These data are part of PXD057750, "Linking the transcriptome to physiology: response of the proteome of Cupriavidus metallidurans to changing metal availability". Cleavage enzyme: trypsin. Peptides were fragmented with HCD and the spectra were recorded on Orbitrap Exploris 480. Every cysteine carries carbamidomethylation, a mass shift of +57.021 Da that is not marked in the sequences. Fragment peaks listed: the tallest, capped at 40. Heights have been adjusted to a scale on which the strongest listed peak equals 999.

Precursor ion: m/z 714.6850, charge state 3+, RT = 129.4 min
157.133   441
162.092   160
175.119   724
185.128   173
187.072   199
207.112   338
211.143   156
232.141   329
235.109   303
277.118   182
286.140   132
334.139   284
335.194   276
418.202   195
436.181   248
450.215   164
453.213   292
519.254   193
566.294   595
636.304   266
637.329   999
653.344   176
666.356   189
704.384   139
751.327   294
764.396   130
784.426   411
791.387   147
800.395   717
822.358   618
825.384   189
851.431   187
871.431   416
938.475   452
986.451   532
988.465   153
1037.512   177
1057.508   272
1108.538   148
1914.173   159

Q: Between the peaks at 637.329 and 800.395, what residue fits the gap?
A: Observed difference: 163.066. Matching residue: tyrosine (Y). Residue mass: 163.063.

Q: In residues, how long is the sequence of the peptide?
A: Its length is 19 residues.

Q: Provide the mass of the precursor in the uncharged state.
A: The value is 2141.033 Da, the product of (m/z − 1.00728) and 3.

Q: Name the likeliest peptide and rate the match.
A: FSPLHAN(+0.98)GLFADAYALYDR (0.85)

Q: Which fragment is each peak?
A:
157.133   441 internal-AL-CO
162.092   160 n/a
175.119   724 y1
185.128   173 internal-AL
187.072   199 internal-AN(+0.98)
207.112   338 a2
211.143   156 internal-PL
232.141   329 n/a
235.109   303 b2
277.118   182 n/a
286.140   132 internal-N(+0.98)GL
334.139   284 internal-FAD
335.194   276 n/a
418.202   195 n/a
436.181   248 y3-NH3
450.215   164 n/a
453.213   292 y3
519.254   193 n/a
566.294   595 y4
636.304   266 b12(2+)
637.329   999 y5
653.344   176 b6
666.356   189 n/a
704.384   139 n/a
751.327   294 b7-NH3
764.396   130 n/a
784.426   411 n/a
791.387   147 n/a
800.395   717 y6
822.358   618 n/a
825.384   189 b8
851.431   187 n/a
871.431   416 y7
938.475   452 b9
986.451   532 y8
988.465   153 n/a
1037.512   177 n/a
1057.508   272 y9
1108.538   148 n/a
1914.173   159 n/a

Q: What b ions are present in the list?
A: b2, b6, b8, b9 and b12.

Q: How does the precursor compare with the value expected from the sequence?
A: The calculated m/z is 714.6812, so the error is +5.3 ppm.